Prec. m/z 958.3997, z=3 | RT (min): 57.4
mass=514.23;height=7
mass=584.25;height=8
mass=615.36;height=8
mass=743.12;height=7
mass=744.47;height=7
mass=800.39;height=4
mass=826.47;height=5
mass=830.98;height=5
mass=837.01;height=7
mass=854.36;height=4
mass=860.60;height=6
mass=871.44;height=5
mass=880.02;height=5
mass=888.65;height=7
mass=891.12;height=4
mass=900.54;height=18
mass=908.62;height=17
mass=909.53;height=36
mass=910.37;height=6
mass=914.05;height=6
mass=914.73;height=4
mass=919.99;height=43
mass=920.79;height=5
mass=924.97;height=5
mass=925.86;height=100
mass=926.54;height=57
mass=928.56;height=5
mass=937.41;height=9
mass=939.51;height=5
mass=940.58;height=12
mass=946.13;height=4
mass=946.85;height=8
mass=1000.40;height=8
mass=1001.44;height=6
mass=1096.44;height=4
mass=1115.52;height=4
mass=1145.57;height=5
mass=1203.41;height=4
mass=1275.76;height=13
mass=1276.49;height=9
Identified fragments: 584.25 [y4]; 800.39 [y6]; 871.44 [y7]; 1000.40 [y8]; 1115.52 [y9]; 744.47 [y12++]; 939.51 [y16++]; 1275.76 [y23++]; 909.53 [b8]; 937.41 [b17++]; 1145.57 [b21++]; 1276.49 [b23++]; 854.36 [y7-NH3]; 830.98 [b16-H3PO4++]; 1096.44 [b21-H3PO4++]; 900.54 [b24+++ or y24-H2O+++]; 925.86 [prec-H3PO4+++]; 910.37 [b8 isotope]; 1001.44 [y8 isotope]
Match: RS[Phospho]PQGSSESTSSDKEDDEATDYVFR
Estimated confidence: fair
Next best: RSPQGS[Phospho]SESTSSDKEDDEATDYVFR - speculative; RSPQGSS[Phospho]ESTSSDKEDDEATDYVFR - speculative; RSPQGSSES[Phospho]TSSDKEDDEATDYVFR - speculative
Protein match: Small G protein signaling modulator 1 (Sgsm1, Q8BPQ7) | Protein positions: 396-420 | Protein's organism: Mus musculus

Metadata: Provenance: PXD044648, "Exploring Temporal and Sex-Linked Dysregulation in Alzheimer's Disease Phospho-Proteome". Species of origin: Mus musculus. Conditions of this sample: material: hippocampus; time: 9 months of age; extract: TiO2-enriched phosphopeptides. Digestion was done with trypsin. Instrument: LTQ Orbitrap Elite, CID. Expect fragment mass errors of up to 0.5 m/z.